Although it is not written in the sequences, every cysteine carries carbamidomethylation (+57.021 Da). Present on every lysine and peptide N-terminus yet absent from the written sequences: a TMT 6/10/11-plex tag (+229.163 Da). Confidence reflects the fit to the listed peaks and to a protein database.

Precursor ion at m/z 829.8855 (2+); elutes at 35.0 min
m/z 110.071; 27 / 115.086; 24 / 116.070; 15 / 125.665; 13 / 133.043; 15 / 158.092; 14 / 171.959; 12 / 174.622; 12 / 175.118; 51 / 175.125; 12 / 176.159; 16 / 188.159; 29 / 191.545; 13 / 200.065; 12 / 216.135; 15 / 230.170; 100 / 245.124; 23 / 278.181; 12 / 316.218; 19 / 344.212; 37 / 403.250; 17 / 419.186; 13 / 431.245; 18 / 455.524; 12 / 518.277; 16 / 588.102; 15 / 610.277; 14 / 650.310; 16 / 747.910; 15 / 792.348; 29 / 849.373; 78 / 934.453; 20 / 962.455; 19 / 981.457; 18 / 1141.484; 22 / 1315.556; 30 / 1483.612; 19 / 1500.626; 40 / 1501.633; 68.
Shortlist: {"NSSCGGGISSSSSSR": "99%"}
Elemental formula: C59[13C]4H108N21[15N]O28S
Monoisotopic mass: 1657.7529 Da
Precursor mass error: +2.2 ppm
Intensity explained: 58%
Backbone bonds with an ion: 9 of 14
Source protein: Oxysterol-binding protein-related protein 11 (OSBPL11, Q9BXB4)
Protein's organism: Homo sapiens
Observed mass: 1657.756 Da
Residues the ladder does not order: none
Fragment ions: 133.043 = imm. C(cam) | 158.092 = y1-NH3 | 175.118 = y1 | 230.170 = intact tag | 245.124 = y2-NH3 | 316.218 = a1 | 344.212 = b1 | 403.250 = a2 | 419.186 = y4-NH3 | 431.245 = b2 | 518.277 = b3 | 610.277 = y6 | 792.348 = b6 | 849.373 = b7 | 934.453 = a8 | 962.455 = b8 | 981.457 = y11 | 1141.484 = y12 | 1315.556 = y14

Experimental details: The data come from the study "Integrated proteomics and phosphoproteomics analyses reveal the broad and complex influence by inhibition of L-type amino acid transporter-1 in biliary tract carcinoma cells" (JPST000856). Material from Homo sapiens was analysed. The protein sample was treated with trypsin for digestion. Instrument: Q Exactive.